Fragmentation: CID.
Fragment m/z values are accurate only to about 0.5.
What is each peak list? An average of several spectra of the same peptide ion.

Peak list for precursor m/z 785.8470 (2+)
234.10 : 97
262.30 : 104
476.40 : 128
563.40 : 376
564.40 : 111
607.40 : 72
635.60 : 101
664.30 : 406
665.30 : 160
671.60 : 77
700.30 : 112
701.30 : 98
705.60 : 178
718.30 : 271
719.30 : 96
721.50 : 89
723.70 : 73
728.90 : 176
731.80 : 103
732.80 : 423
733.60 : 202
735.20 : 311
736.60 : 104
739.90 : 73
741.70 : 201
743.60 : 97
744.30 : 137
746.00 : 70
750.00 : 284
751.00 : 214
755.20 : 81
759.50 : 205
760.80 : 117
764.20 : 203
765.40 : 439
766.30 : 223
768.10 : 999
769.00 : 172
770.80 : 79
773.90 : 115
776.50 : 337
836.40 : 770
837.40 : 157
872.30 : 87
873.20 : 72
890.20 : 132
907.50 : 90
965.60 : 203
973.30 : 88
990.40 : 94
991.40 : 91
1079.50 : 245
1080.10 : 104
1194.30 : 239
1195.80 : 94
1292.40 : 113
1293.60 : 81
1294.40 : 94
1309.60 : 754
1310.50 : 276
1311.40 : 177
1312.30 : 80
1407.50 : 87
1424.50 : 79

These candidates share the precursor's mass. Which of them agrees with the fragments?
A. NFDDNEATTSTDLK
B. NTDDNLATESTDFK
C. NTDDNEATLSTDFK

The answer is A.

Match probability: 99%
Matched peaks: y8 = 836.40, y12 = 1309.60, y7 = 765.40, y6 = 664.30, y5 = 563.40, prec-H2O^2+ = 776.50, b6 = 735.20, y12 iso1 = 1310.50, b6-NH3 = 718.30, y10 = 1079.50, y7 iso1 = 766.30, y9 = 965.60, y13^2+ = 728.90, y6 iso1 = 665.30, y8 iso1 = 837.40, b8-NH3 = 890.20, y5 iso1 = 564.40, a2 = 234.10, b6-NH3 iso1 = 719.30, b9-H2O = 990.40, b12-NH3 = 1294.40, b13-NH3 = 1407.50, b13 = 1424.50